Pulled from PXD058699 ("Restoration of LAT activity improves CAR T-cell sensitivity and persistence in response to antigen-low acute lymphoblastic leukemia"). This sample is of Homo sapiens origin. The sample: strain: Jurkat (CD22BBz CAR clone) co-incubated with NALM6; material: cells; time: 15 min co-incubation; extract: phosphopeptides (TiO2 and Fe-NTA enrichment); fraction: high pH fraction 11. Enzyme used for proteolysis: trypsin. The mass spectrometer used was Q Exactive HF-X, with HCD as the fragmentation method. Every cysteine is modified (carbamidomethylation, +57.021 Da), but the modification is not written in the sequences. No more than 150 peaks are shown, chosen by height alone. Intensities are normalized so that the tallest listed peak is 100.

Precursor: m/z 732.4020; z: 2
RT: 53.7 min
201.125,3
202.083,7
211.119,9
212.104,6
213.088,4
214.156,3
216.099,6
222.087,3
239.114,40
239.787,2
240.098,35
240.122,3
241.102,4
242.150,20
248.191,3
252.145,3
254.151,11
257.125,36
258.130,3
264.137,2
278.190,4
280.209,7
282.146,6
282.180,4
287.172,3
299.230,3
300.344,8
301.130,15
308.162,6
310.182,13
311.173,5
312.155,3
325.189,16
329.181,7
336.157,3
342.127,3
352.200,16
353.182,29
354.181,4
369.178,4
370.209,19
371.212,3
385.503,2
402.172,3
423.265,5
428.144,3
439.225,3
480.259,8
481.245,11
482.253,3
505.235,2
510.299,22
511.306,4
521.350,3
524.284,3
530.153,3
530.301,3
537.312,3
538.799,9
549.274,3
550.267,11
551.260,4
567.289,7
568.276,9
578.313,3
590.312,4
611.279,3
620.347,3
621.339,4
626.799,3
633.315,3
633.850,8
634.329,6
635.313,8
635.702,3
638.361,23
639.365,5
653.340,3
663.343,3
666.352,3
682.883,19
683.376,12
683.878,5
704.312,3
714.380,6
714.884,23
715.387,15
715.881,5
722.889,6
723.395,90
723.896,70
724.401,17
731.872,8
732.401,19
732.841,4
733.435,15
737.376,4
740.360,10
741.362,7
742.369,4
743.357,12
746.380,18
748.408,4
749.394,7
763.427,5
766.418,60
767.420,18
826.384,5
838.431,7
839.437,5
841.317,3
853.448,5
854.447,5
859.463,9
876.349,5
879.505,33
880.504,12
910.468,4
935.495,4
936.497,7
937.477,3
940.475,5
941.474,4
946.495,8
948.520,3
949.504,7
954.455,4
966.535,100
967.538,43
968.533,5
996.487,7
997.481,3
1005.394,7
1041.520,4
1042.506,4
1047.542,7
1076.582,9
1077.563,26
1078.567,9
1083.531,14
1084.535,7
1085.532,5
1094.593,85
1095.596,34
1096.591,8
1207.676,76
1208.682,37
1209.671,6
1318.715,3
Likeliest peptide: QQIQSIQQSIER[Label:13C(6)]
Certainty: 99%
Mods: a heavy SILAC label on R12
Backbone bonds with an ion: 9 of 11
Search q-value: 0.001
Measured neutral mass: 1462.789 Da
Order not shown by the fragments: E11-R12
Matched peaks: 201.125 int. SI, 214.156 int. QI-CO, 216.099 int. QS, 239.114 b2-H2O, 240.098 b2-NH3, 241.102 b2-NH3 13C, 242.150 int. QI, 257.125 b2, 258.130 b2 13C, 310.182 y2, 311.173 int. IQS-H2O, 329.181 int. IQS, 352.200 b3-H2O, 353.182 b3-NH3, 370.209 b3, 371.212 b3 13C, 423.265 y3, 480.259 b4-H2O, 481.245 b4-NH3, 482.253 b4-NH3 13C, 510.299 y4, 511.306 y4 13C, 538.799 y9-H2O++, 567.289 b5-H2O, 568.276 b5-NH3, 620.347 y5-H2O, 638.361 y5, 639.365 y5 13C, 723.395 parent-H2O++, 723.896 parent-H2O++ 13C, 724.401 parent-H2O++ 13C2, 732.401 parent++, 748.408 y6-H2O, 749.394 y6-NH3, 766.418 y6, 767.420 y6 13C, 879.505 y7, 880.504 y7 13C, 936.497 b8-H2O, 937.477 b8-NH3, 948.520 y8-H2O, 949.504 y8-NH3, 966.535 y8, 967.538 y8 13C, 968.533 y8 13C2, 1076.582 y9-H2O, 1077.563 y9-NH3, 1078.567 y9-NH3 13C, 1094.593 y9, 1095.596 y9 13C, 1096.591 y9 13C2, 1207.676 y10, 1208.682 y10 13C, 1318.715 y11-NH3